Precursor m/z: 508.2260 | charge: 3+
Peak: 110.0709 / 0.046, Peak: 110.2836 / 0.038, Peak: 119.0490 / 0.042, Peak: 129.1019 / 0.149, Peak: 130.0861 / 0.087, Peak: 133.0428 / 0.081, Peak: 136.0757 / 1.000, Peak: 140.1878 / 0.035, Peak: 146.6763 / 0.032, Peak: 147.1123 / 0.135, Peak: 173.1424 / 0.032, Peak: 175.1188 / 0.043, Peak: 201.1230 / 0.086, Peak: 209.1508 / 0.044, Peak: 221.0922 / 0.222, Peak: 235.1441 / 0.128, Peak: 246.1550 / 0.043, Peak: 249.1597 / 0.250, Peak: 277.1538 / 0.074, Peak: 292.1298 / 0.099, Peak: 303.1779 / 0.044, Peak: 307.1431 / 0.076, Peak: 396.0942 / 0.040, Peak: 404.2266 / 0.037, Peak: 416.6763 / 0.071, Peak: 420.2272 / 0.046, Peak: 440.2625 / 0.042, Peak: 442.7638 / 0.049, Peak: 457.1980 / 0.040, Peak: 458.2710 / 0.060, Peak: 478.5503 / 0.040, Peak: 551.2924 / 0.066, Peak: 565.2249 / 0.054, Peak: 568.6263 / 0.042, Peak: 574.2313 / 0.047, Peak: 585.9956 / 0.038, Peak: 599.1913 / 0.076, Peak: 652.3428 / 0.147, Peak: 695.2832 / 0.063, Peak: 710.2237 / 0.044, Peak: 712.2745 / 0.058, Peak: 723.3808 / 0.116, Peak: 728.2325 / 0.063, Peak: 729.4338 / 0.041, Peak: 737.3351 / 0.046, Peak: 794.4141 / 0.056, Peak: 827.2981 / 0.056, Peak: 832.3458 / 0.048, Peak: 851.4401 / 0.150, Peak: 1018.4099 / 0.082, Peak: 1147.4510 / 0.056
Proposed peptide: LYVEGEHC(+57.02)DIC(+57.02)K, probability 0.99
PTMs: carbamidomethylation on C8 and carbamidomethylation on C11
Calculated monoisotopic mass: 1521.6592 Da
Precursor error: -2.0 ppm
Share of listed intensity explained: 52%
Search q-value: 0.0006
Observed mass: 1521.656 Da
Fragment ions: 110.07 = H immonium; 129.10 = y1-H2O; 130.09 = y1-NH3; 133.04 = C(cam) immonium; 136.08 = Y immonium; 147.11 = y1; 249.16 = a2; 277.15 = b2; 307.14 = y2; 416.68 = y6^2; 420.23 = y3; 565.22 = y9-H2O^2; 574.23 = y9^2; 695.28 = y5; 832.35 = y6; 1018.41 = y8; 1147.45 = y9

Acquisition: The peptides come from proteins digested with trypsin. Instrument used: Q Exactive.